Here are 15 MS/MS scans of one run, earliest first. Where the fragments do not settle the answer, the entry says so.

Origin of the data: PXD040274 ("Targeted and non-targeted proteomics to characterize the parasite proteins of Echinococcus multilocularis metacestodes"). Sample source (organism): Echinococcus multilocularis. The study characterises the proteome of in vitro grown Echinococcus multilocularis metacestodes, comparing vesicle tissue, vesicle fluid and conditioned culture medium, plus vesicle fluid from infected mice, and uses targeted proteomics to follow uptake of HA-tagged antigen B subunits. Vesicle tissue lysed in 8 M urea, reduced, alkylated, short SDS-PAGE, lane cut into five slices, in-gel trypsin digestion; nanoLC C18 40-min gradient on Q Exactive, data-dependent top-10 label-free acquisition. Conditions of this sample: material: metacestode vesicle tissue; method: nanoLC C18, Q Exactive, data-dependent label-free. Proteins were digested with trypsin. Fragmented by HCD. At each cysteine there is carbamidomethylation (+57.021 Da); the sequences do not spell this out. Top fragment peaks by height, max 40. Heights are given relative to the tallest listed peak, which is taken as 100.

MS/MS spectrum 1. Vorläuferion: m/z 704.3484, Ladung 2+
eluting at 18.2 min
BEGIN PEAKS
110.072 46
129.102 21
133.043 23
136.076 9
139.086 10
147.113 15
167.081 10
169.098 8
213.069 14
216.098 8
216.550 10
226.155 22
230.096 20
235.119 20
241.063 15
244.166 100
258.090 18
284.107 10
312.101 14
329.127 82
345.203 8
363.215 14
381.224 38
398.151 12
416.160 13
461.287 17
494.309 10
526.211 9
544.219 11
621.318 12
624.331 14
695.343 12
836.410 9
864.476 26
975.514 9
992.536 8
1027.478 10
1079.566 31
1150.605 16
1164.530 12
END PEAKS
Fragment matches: 110.072 -> Imm-H | 129.102 -> y1-H2O | 133.043 -> a1 | 147.113 -> y1 | 169.098 -> internal PA | 216.098 -> internal SQ | 226.155 -> y2-H2O | 230.096 -> a2 | 235.119 -> internal HP | 244.166 -> y2 | 258.090 -> b2 | 329.127 -> b3 | 363.215 -> y3-H2O | 381.224 -> y3 | 398.151 -> b4-H2O | 416.160 -> b4 | 461.287 -> internal PIIH | 494.309 -> y4 | 526.211 -> b5-H2O | 544.219 -> b5 | 624.331 -> y11++ | 695.343 -> p-H2O++ | 864.476 -> y7 | 975.514 -> y8-NH3 | 992.536 -> y8 | 1027.478 -> b9 | 1079.566 -> y9 | 1150.605 -> y10 | 1164.530 -> b10
Match: CPASQCPIIHPK 0.99
Molecular formula: C60H98N18O17S2 | Intensity explained: 84% | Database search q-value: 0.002 | Specificity: one end was not made by the enzyme | Order taken from the database: C6-I8

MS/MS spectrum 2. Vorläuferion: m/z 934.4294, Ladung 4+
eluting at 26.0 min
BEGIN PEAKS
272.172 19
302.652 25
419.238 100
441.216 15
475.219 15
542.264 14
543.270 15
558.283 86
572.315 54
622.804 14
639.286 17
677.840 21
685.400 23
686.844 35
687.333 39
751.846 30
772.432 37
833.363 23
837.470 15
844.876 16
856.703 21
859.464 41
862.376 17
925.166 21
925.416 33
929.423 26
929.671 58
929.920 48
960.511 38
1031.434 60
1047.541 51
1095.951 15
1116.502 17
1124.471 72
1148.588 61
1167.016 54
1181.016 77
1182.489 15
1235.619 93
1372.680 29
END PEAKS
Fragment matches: 272.172 -> y2 | 419.238 -> b7++ | 558.283 -> b9++ | 572.315 -> y6 | 622.804 -> b10++ | 677.840 -> y14-H2O++ | 685.400 -> y7 | 686.844 -> y14++ | 751.846 -> b12++ | 772.432 -> y8 | 833.363 -> b21+++ | 837.470 -> b7 | 844.876 -> b14++ | 859.464 -> y9 | 862.376 -> b22+++ | 929.423 -> p-H2O++++ | 929.671 -> p-NH3++++ | 929.920 -> p-NH3++++ 13C | 960.511 -> y10 | 1031.434 -> b17++ | 1047.541 -> y11 | 1095.951 -> b18++ | 1124.471 -> b19++ | 1148.588 -> y12 | 1181.016 -> b20++ | 1235.619 -> y13 | 1372.680 -> y14
Match: RRPVNVDYDEEEGEEEDEGIHSTSTSSLGGSVPR at M+2 0.99
Molecular formula: C152H238N46O64 | Intensity explained: 79% | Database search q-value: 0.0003 | Source protein: Lamin dm0 (EmuJ_000973500, A0A068YB74) | Order taken from the database: R1-D7, Y8-D9, G13-E14, E15-D17, G29-V32, P33-R34

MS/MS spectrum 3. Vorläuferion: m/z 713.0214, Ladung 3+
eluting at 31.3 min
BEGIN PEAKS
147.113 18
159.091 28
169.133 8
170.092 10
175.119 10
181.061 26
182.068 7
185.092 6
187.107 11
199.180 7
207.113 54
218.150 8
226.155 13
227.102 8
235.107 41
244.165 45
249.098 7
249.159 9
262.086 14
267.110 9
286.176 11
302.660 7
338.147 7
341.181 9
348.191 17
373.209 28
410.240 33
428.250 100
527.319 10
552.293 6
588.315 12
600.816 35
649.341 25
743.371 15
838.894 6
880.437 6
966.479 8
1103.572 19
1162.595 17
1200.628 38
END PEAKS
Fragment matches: 147.113 -> y1 | 159.091 -> Imm-W | 187.107 -> y3++ | 207.113 -> a2 | 235.107 -> b2 | 348.191 -> b3 | 373.209 -> y3 | 743.371 -> y6 | 880.437 -> y7
Match: SFLLSADQSHAVHPSWPEK at M+1 0.80

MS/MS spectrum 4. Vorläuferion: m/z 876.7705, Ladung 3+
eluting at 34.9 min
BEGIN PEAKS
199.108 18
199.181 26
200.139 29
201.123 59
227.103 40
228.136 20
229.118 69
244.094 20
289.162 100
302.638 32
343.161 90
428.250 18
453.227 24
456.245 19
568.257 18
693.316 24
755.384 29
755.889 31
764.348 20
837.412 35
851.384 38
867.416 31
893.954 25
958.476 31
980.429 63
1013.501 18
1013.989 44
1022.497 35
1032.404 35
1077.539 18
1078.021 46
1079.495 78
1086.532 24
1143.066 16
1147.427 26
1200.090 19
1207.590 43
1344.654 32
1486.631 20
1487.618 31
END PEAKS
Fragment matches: 200.139 -> internal NL-CO | 201.123 -> a2 | 228.136 -> internal NL | 229.118 -> b2 | 244.094 -> internal EN | 289.162 -> y2 | 343.161 -> b3 | 428.250 -> a4 | 456.245 -> b4 | 693.316 -> y6 | 764.348 -> y7 | 837.412 -> y15++ | 851.384 -> y8 | 893.954 -> y16++ | 958.476 -> y17++ | 980.429 -> y9 | 1013.501 -> y18-H2O++ | 1013.989 -> y18-NH3++ | 1022.497 -> y18++ | 1078.021 -> y19-NH3++ | 1079.495 -> y10 | 1086.532 -> y19++ | 1143.066 -> y20++ | 1200.090 -> y21++ | 1207.590 -> y11 | 1344.654 -> y12
Match: VENLQQELSELHKVESATSTDNR at M+1 0.99
Molecular formula: C108H179N33O43 | Intensity explained: 73% | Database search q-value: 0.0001 | Source protein: Nonmuscle myosin II heavy chain (EmuJ_000250300, A0A087W258) | Order taken from the database: V1-E2, S9-L11, T18-D21, N22-R23

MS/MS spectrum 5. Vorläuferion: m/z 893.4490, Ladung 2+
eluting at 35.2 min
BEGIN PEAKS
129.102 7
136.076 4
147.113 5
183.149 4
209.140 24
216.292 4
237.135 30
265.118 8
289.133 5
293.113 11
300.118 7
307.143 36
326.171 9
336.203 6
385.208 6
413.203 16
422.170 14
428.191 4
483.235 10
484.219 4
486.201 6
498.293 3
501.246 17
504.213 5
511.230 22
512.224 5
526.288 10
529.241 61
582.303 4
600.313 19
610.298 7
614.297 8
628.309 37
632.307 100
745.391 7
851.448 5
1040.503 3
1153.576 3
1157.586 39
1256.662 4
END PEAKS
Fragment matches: 129.102 -> y1-H2O | 136.076 -> Imm-Y | 147.113 -> y1 | 209.140 -> internal VH-CO | 237.135 -> internal VH | 265.118 -> a2 | 289.133 -> y2-H2O | 293.113 -> b2 | 300.118 -> internal PSD | 307.143 -> y2 | 326.171 -> internal PLD | 336.203 -> internal VHV | 413.203 -> internal PSDI | 422.170 -> y3 | 486.201 -> internal PLDC | 501.246 -> a4 | 511.230 -> b4-H2O | 526.288 -> internal PSDII | 529.241 -> b4 | 600.313 -> a5 | 610.298 -> b5-H2O | 614.297 -> y5-H2O | 628.309 -> b5 | 632.307 -> y5 | 745.391 -> y6 | 1040.503 -> b9 | 1157.586 -> y10 | 1256.662 -> y11
Match: EYVHVPSDIIPLDCK at M+1 0.99
Molecular formula: C80H125N19O25S | Intensity explained: 90% | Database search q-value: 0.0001 | Source protein: Dipeptidyl peptidase 3 (EmuJ_001028100, A0A068YK72) | Order taken from the database: E1-Y2, V3-H4, P6-I9, P11-L12

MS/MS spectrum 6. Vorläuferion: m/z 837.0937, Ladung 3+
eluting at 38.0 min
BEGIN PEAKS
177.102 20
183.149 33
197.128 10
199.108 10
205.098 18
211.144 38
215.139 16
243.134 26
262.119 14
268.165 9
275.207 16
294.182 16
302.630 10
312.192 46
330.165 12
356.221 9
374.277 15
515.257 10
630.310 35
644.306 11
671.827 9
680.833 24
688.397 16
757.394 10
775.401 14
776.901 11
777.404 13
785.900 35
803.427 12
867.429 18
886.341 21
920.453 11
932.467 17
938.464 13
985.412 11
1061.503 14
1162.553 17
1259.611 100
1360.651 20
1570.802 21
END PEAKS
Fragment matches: 177.102 -> internal GF-CO | 183.149 -> internal PL-CO | 197.128 -> internal LT-H2O | 199.108 -> internal TP | 205.098 -> internal GF | 211.144 -> internal PL | 215.139 -> internal LT | 243.134 -> internal LE | 262.119 -> internal GFG | 275.207 -> y2 | 294.182 -> internal PLT-H2O | 312.192 -> internal PLT | 330.165 -> internal SLE | 374.277 -> y3 | 515.257 -> b6-H2O | 630.310 -> y11++ | 644.306 -> b7-H2O | 671.827 -> y12-H2O++ | 680.833 -> y12++ | 688.397 -> y6 | 757.394 -> b8-H2O | 775.401 -> b8 | 776.901 -> y14-H2O++ | 777.404 -> y14-H2O++ 13C | 785.900 -> y14++ | 803.427 -> y7 | 867.429 -> y15++ | 920.453 -> b9-H2O | 932.467 -> y8 | 938.464 -> b9 | 1061.503 -> y9 | 1162.553 -> y10 | 1259.611 -> y11 | 1360.651 -> y12 | 1570.802 -> y14
Match: AGFGSLELYPLTPTEEDQADVKK at M+1 0.99
Molecular formula: C112H174N26O39 | Intensity explained: 92% | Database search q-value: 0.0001 | Source protein: Microtubule associated protein 1A (EmuJ_000733000, A0A068Y5F7) | Order taken from the database: A1-L8, P10-L11, Q18-D20

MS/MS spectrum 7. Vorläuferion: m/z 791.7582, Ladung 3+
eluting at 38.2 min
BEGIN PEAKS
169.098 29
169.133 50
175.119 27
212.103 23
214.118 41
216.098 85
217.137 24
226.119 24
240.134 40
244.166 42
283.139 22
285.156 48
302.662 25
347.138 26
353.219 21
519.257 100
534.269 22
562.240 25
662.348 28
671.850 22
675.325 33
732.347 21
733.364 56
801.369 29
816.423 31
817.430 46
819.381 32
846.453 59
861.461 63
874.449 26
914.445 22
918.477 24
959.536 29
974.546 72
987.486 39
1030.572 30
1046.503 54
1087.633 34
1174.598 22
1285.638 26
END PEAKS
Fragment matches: 212.103 -> internal GGP | 226.119 -> internal GPA | 240.134 -> internal PAA | 283.139 -> internal GGPA | 353.219 -> internal PAAI | 562.240 -> b5 | 675.325 -> b6 | 732.347 -> b7 | 801.369 -> b8-H2O | 819.381 -> b8 | 861.461 -> y7 | 914.445 -> b9-H2O | 974.546 -> y8 | 1046.503 -> b11 | 1087.633 -> y9 | 1285.638 -> b14
Match: HGGFYLGSIGGPAAILAQNCIKK at M+1 0.90
Molecular formula: C107H170N30O29S | Intensity explained: 37% | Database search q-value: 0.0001 | Source protein: fumarate hydratase (EmuJ_000256500, A0A087W2H9) | Order taken from the database: H1-Y5, I9-G11, P12-A14, A17-K23

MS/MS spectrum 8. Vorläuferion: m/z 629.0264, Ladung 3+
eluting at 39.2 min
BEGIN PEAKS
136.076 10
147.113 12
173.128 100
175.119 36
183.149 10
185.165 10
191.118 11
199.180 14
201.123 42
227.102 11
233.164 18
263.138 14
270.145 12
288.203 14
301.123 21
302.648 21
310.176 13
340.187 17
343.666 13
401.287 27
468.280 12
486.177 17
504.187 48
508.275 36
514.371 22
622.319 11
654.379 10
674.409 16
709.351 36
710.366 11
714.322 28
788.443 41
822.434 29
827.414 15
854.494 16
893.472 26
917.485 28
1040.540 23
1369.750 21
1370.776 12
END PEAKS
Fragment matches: 173.128 -> a2 | 175.119 -> y1 | 201.123 -> b2 | 227.102 -> internal PE | 270.145 -> b3-H2O | 288.203 -> y2 | 340.187 -> internal PEL | 401.287 -> y3 | 468.280 -> internal KPEL | 514.371 -> y4 | 788.443 -> y6 | 854.494 -> b8 | 917.485 -> y7 | 1369.750 -> y11
Match: SLSVKPELLENCILLR at M+1 0.99
Molecular formula: C83H146N22O25S | Intensity explained: 45% | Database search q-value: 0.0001 | Source protein: Ubiquitin protein ligase BRE1 (EmuJ_000836300, A0A068YBV6) | Order taken from the database: S1-L2, S3-K5, P6-L8, N11-C12

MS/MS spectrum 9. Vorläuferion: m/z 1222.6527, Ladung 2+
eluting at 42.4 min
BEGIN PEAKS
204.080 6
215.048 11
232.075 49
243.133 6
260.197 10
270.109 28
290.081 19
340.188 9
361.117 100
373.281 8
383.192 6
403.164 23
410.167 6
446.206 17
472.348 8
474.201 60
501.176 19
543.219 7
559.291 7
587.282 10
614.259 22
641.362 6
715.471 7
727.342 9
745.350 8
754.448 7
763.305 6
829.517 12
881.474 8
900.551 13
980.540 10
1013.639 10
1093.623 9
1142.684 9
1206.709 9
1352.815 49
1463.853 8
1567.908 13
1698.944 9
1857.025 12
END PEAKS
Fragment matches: 204.080 -> a2 | 232.075 -> b2 | 243.133 -> internal EI | 260.197 -> y2 | 290.081 -> internal CE | 340.188 -> internal PIE | 361.117 -> b3 | 373.281 -> y3 | 403.164 -> internal CEI | 446.206 -> a4 | 472.348 -> y4 | 474.201 -> b4 | 559.291 -> a5 | 587.282 -> b5 | 715.471 -> y6 | 727.342 -> b7-H2O | 745.350 -> b7 | 829.517 -> y7 | 900.551 -> y8 | 1013.639 -> y9 | 1142.684 -> y10 | 1352.815 -> y12 | 1463.853 -> y13-NH3 | 1567.908 -> y14 | 1698.944 -> y15 | 1857.025 -> y17
Match: ACEIISAMSQPIELANKDVLLK at M+1 0.99
Molecular formula: C106H183N27O34S2 | Intensity explained: 76% | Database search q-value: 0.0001 | Source protein: T-complex protein 1 subunit delta (EmuJ_000909400, A0A068YGI4) | Order taken from the database: A1-C2, S6-A7, S9-Q10, P11-I12, K17-D18, L21-K22

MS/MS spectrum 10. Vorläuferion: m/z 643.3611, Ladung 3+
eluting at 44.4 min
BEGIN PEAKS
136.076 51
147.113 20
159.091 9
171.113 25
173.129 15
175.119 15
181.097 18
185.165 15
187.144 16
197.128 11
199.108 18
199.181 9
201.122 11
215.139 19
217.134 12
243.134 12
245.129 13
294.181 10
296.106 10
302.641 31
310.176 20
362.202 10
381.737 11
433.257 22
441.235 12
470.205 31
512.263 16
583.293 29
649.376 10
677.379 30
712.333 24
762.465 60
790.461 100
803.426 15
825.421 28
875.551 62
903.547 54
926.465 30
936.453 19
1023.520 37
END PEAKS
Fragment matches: 136.076 -> Imm-Y | 147.113 -> y1 | 171.113 -> internal PT-CO | 181.097 -> internal PT-H2O | 187.144 -> internal TL-CO | 197.128 -> internal TL-H2O | 199.108 -> internal PT | 215.139 -> internal TL | 217.134 -> b3++ | 243.134 -> internal LE | 245.129 -> internal PF | 310.176 -> y2 | 433.257 -> b3 | 441.235 -> internal PTLE | 470.205 -> y3 | 512.263 -> y8++ | 583.293 -> y4 | 677.379 -> b5 | 712.333 -> y5 | 762.465 -> a6 | 790.461 -> b6 | 825.421 -> y6 | 875.551 -> a7 | 903.547 -> b7 | 926.465 -> y7 | 1023.520 -> y8
Match: YLRPFLLPTLELCYK at M+2 0.99
Molecular formula: C93H144N20O22S | Intensity explained: 80% | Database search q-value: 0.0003 | Source protein: Importin 5 (EmuJ_000063800, A0A087VXA0) | Order taken from the database: Y1-R3, P4-F5

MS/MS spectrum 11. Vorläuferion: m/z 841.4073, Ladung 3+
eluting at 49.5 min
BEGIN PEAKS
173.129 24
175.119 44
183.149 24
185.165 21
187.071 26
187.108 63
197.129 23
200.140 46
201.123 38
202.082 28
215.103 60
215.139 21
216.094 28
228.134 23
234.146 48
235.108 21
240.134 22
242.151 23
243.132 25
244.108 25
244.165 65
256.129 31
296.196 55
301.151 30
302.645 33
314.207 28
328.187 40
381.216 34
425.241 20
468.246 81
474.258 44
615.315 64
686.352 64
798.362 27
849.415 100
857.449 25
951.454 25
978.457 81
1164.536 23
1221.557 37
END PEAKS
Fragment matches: 173.129 -> a2 | 187.071 -> internal GE | 201.123 -> b2 | 215.139 -> internal LE-CO | 234.146 -> y2 | 235.108 -> internal YA | 240.134 -> internal PAA | 243.132 -> internal LE | 244.108 -> internal GW | 296.196 -> b3-H2O | 314.207 -> b3 | 381.216 -> y3 | 468.246 -> y4 | 615.315 -> y5 | 686.352 -> y6 | 849.415 -> y7 | 857.449 -> b8-H2O | 978.457 -> y8 | 1164.536 -> y9 | 1221.557 -> y10
Match: LSLLESMTPAAGEGWEYAFSFSK at M+1 0.99
Molecular formula: C116H169N25O36S | Intensity explained: 55% | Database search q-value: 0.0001 | Source protein: Myoferlin (EmuJ_000825200, A0A068YBK7) | Order taken from the database: L1-S2, L4-E13, S22-K23

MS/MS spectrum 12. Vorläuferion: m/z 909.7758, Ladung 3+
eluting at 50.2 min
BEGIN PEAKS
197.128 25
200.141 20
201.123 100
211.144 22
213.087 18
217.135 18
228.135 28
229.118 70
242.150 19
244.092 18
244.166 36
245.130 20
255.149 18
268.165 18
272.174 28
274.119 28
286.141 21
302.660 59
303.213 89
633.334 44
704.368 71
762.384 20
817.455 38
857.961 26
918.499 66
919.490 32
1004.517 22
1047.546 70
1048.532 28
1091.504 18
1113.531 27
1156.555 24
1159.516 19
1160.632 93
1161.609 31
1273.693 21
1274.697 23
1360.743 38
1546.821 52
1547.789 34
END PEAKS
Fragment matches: 201.123 -> a2 | 229.118 -> b2 | 244.092 -> internal QD | 274.119 -> internal WS | 303.213 -> y2 | 633.334 -> y5 | 704.368 -> y6 | 817.455 -> y7 | 918.499 -> y8 | 1004.517 -> y18++ | 1047.546 -> y9 | 1156.555 -> y21++ | 1160.632 -> y10 | 1273.693 -> y11 | 1274.697 -> y11 13C | 1360.743 -> y12 | 1546.821 -> y13
Match: VEWSGCSSSSIWSILETLASQDKR at M+1 0.99
Molecular formula: C117H184N32O41S | Intensity explained: 60% | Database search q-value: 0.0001 | Source protein: Alveolar soft part sarcoma chromosome (EmuJ_001106000, A0A068YEU1) | Order taken from the database: V1-E2, S4-C6, S7-I11, S20-D22, K23-R24

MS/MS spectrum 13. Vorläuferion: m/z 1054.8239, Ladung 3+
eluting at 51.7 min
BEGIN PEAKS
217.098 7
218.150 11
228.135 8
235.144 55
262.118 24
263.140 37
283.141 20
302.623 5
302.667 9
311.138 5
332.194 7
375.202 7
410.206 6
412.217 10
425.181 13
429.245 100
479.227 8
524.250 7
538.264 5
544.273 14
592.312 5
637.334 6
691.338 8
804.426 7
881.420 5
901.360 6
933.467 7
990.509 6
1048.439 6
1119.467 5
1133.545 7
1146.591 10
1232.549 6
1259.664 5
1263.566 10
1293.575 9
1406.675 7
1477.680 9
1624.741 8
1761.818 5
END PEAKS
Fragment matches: 218.150 -> y2 | 228.135 -> internal NL | 235.144 -> a2 | 262.118 -> internal FN | 263.140 -> b2 | 283.141 -> internal PNA | 311.138 -> internal YF | 332.194 -> y3 | 375.202 -> internal FNL | 410.206 -> b3 | 412.217 -> y4-NH3 | 425.181 -> internal YFN | 429.245 -> y4 | 524.250 -> b4 | 538.264 -> internal YFNL | 544.273 -> y5 | 637.334 -> b5 | 691.338 -> y6 | 804.426 -> y7 | 881.420 -> y15++ | 933.467 -> y8 | 1133.545 -> y10 | 1293.575 -> y11 | 1406.675 -> y12 | 1477.680 -> y13 | 1624.741 -> y14 | 1761.818 -> y15
Match: VYFNLGEYDDALHFALCAEELFDPNAK at M+1 0.99
Molecular formula: C145H205N33O45S | Intensity explained: 82% | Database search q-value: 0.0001 | Source protein: 26S proteasome non-ATPase regulatory subunit 1 (EmuJ_000517550, A0A068Y087) | Order taken from the database: V1-Y2, G6-L12, A18-E19, A26-K27

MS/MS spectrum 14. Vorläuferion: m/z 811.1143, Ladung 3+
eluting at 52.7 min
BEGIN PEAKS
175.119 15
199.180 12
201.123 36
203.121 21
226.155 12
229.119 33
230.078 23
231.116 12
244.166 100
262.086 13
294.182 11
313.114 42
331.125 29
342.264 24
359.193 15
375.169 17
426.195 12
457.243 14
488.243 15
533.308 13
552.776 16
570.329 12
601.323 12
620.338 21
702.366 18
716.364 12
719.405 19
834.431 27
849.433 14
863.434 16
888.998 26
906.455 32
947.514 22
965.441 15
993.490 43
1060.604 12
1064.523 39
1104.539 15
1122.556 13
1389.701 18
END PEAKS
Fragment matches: 175.119 -> y1 | 230.078 -> b2 | 294.182 -> internal PPV | 313.114 -> b3-H2O | 331.125 -> b3 | 359.193 -> internal VSAT | 426.195 -> b4-H2O | 457.243 -> internal PPVY | 533.308 -> y5 | 570.329 -> internal PPVYI | 620.338 -> y6 | 719.405 -> y7 | 834.431 -> y8 | 888.998 -> y16++ | 947.514 -> b9 | 1060.604 -> y10
Match: DNTLPLPPVYIFLLDVSATSVR at M+1 0.90
Molecular formula: C113H180N26O33 | Intensity explained: 36% | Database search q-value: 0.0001 | Source protein: Protein transport protein sec24c (EmuJ_001144800, A0A068YNR7) | Order taken from the database: D1-N2, L4-L6, P7-V9, Y10-F12, A18-V21

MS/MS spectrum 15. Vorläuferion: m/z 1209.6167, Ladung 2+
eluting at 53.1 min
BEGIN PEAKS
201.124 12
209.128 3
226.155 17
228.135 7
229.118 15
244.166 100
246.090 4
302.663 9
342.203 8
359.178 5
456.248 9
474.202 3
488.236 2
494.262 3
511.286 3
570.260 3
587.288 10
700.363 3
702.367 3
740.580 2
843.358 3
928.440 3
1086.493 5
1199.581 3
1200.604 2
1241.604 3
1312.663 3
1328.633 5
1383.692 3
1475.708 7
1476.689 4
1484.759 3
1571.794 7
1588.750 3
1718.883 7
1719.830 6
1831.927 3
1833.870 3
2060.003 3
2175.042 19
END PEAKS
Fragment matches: none made
Match: not identified